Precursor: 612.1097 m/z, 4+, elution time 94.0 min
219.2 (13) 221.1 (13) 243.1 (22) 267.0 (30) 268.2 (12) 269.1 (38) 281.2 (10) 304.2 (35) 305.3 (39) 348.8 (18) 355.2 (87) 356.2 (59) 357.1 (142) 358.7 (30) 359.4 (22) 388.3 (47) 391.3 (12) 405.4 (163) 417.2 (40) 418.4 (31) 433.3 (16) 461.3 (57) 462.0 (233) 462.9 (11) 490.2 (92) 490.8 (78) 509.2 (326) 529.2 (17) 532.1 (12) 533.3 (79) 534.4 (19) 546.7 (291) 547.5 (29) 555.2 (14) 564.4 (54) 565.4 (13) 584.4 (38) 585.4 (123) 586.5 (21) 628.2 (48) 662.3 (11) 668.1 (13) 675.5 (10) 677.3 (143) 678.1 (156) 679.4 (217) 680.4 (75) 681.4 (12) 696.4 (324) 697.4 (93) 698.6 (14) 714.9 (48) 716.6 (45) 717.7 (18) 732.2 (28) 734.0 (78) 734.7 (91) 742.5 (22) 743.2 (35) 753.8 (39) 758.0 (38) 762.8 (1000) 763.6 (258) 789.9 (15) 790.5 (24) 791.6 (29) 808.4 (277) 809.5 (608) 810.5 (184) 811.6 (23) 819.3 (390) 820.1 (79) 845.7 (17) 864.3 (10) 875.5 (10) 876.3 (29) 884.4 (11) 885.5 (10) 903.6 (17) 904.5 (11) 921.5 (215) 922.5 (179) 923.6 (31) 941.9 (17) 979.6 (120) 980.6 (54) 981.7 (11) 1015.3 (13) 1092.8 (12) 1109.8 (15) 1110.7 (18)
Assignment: (itraq8)-LDYILGLK(itraq8)IEDFLER, almost certain
PTMs: an iTRAQ 8-plex tag on the N-terminus and an iTRAQ 8-plex tag on K8 | Intensity explained: 56% | Cleavages seen: 12 of 14 | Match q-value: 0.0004 | Residues the ladder does not order: L1-D2, E14-R15
Explained peaks:
y2: 304.2
y3: 417.2
y7 2+: 461.3
b2: 533.3
b2 isotope: 534.4
y11 3+ or b7 2+: 546.7
y4: 564.4
y4 isotope: 565.4
y5: 679.4
y5 isotope: 680.4
b3: 696.4
b3 isotope: 697.4
y9 2+: 734.0
y10 2+: 762.8
y6-H2O: 790.5
y6: 808.4
b4: 809.5
b4 isotope: 810.5
y11 2+: 819.3
y7: 921.5
b6: 979.6
b6 isotope: 980.6
b7: 1092.8

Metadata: Sample from Rattus rattus. Sample details: material: INS-1E insulinoma cells; strain: INS-1E. Digestion protease: trypsin. MS instrument: LTQ Orbitrap Velos | fragmentation: CID. Fragment masses are of low resolution, good to about 0.5 m/z.